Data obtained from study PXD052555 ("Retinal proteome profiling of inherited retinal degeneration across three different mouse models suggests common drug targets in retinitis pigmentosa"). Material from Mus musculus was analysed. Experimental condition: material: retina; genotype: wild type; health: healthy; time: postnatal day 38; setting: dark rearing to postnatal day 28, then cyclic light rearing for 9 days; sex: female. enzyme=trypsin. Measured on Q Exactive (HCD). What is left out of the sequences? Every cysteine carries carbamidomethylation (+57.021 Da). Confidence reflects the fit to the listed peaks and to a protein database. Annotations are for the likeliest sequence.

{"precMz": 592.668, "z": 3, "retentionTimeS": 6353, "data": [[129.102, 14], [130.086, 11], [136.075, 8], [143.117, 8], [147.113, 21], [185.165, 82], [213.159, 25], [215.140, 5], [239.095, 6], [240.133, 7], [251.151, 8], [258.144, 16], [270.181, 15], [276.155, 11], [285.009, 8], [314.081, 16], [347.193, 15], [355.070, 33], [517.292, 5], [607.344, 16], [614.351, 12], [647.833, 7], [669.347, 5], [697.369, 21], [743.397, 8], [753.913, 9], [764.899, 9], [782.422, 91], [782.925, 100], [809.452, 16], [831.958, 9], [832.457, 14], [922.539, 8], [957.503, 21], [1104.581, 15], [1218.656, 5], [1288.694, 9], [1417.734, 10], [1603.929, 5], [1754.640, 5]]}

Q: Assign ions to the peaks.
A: 147.113: y1, 276.155: y2, 347.193: y3, 607.344: y5, 647.833: y11++, 697.369: y12++, 753.913: y13++, 782.422: y14++, 831.958: y15++, 213.159: b2, 270.181: b3, 129.102: y1-H2O, 130.086: y1-NH3, 258.144: y2-H2O, 185.165: a2, 782.925: y14++ isotope, 832.457: y15++ isotope

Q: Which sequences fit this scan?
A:
* LVGIVTSRDIDFLAEK | 99%
Likely interfering peptide: EIRPALELLEPIEQK (3+, m/z 593.34): 614.351: y5, 743.397: y6, 809.452: b7, 922.539: b8